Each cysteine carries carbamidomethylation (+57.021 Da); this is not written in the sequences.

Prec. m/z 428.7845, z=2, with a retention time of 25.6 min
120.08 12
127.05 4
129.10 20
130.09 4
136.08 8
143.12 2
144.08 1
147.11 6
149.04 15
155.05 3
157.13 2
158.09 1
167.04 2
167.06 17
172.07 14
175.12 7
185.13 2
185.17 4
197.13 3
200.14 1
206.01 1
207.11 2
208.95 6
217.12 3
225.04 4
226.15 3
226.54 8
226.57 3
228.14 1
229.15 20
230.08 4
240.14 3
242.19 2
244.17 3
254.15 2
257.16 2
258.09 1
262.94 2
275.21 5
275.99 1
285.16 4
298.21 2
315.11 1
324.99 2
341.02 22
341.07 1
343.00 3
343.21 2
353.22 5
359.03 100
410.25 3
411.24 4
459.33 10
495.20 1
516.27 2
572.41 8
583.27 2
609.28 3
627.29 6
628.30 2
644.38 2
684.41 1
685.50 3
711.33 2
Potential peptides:
#1 GNLIALKK (very strong)
Formula: C39H73N11O10; Calculated monoisotopic mass: 855.5542 Da; Mass error: +0.3 ppm; Matched intensity: 20%; Bond coverage: 5 of 7; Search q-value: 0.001; Source protein: M42 family peptidase (CBS1_04250, A0ABX5QRI4); Location: 42-49; Species: Fervidobacterium changbaicum; Specificity: one end was not made by the enzyme
Peak annotations: 129.10 y1-H2O, 130.09 y1-NH3, 144.08 a2, 147.11 y1, 155.05 b2-NH3, 172.07 b2, 257.16 a3, 275.21 y2, 285.16 b3, 459.33 y4, 572.41 y5, 685.50 y6

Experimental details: The biological material was derived from Fervidobacterium changbaicum. Experimental condition: strain: CBS-1; genome: CP026721. Enzyme: trypsin. Data acquired on Orbitrap Exploris 480.